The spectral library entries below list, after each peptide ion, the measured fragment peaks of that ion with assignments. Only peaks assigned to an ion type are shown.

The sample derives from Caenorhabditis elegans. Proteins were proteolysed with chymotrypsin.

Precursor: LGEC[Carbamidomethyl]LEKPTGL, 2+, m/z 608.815
132.102	16	y1
133.043	12	imm C(cam)
143.118	17	a2
171.113	64	b2
189.123	12	y2
256.130	11	int PTG
290.171	14	y3
300.156	24	b3
347.103	40	int GEC[Carbamidomethyl]
385.154	11	int EC[Carbamidomethyl]L-H2O
387.225	100	y4
403.166	31	int EC[Carbamidomethyl]L
432.192	10	a4
460.188	18	b4
497.309	11	y5-H2O
515.320	55	y5
626.352	22	y6-H2O
644.363	45	y6
757.447	34	y7
917.479	35	y8
1103.542	23	y10
Est. probability: 0.99

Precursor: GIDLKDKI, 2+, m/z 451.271
132.102	94	y1
143.118	63	a2
171.113	30	b2
242.187	29	y2-H2O
258.145	33	a3
260.197	93	y2
286.140	41	b3
357.213	77	y3-H2O
470.297	40	int IDLK
485.308	60	y4-H2O
503.319	19	y4
527.319	39	b5
614.351	40	a6
616.403	94	y5
624.335	23	b6-H2O
642.346	100	b6
Est. probability: 0.85
Alternatives: VEGKLDKL (confidence 0.05)

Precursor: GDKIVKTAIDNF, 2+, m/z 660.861
120.081	70	imm F
157.134	13	int AI-CO
166.087	42	y1
173.055	7	b2
173.092	10	int TA
185.129	15	int AI
202.082	7	int DN-CO
228.171	9	int VK
229.119	7	int ID
230.077	28	int DN
263.103	31	y2-NH3
280.130	22	y2
283.141	57	b3-H2O
286.177	7	int TAI
301.151	28	b3
341.255	8	int KIV
378.130	9	y3-NH3
386.240	14	a4
396.225	50	b4-H2O
401.203	10	int TAID
414.236	100	b4
414.271	18	int KTAI
485.309	18	a5
513.304	56	b5
641.398	11	b6
795.474	8	b8-H2O
808.420	25	y7
813.483	23	b8
890.463	9	y8-NH3
907.488	34	y8
926.567	25	b9
1020.571	14	y9
1041.595	37	b10
Est. probability: 0.99